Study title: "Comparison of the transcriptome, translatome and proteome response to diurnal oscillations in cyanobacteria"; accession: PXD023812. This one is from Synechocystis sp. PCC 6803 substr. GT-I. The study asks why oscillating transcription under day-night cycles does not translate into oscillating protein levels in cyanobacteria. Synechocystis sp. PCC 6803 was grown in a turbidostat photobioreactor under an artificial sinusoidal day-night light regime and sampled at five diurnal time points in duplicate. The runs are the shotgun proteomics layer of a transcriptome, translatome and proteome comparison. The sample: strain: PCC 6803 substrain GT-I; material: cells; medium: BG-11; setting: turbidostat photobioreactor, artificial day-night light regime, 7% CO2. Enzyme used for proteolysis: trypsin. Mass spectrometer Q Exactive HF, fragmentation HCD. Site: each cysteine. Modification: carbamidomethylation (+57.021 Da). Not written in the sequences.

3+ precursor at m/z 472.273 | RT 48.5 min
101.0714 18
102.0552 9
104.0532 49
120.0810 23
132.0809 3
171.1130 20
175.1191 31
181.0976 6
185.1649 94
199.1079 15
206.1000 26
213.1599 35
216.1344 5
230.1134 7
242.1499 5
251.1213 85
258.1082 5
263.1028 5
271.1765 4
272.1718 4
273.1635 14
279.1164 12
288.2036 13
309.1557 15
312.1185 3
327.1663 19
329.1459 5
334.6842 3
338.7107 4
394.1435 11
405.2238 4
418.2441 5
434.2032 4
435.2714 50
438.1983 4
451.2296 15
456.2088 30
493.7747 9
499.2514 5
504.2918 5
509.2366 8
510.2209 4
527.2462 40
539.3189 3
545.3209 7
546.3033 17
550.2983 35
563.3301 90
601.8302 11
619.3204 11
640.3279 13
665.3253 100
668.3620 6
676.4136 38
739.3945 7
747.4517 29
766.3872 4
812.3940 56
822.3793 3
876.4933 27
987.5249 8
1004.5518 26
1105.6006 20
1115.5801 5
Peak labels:
175.1191 y_1+ +R
288.2036 y_2+ +I
435.2714 y_3+ +F
563.3301 y_4+ +Q
676.4136 y_5+ +I
338.7107 y_5++
747.4517 y_6+ +A
876.4933 y_7+ +E
1004.5518 y_8+ +Q
1105.6006 y_9+ +T
601.8302 y_10++ +P
213.1599 b_2+ +IV
539.3189 b_5+ +PTQ
668.3620 b_6+ +E
739.3945 b_7+ +A
271.1765 y_2-NH3+
418.2441 y_3-NH3+
545.3209 y_4-H2O+
546.3033 y_4-NH3+
987.5249 y_8-NH3+
493.7747 y_8-H2O++
185.1649 a_2+
171.1130 internal PT-CO
181.0976 internal PT-H2O
199.1079 internal PT
230.1134 internal TQ
242.1499 internal IQ
258.1082 internal QE
309.1557 internal PTQ-H2O
327.1663 internal PTQ
329.1459 internal QEA
456.2088 internal PTQE
527.2462 internal PTQEA
640.3279 internal PTQEAI
101.0714 immonium Q
102.0552 immonium E
120.0810 immonium F
Assignment: IVPTQEAIQFIR, 99%
Modifications: none
Calculated mass: 1413.7980 Da
Intensity explained: 61%
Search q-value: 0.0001
Species: Synechocystis sp.
Observed mass: 1413.797 Da
Stretches of unproven order: I1-V2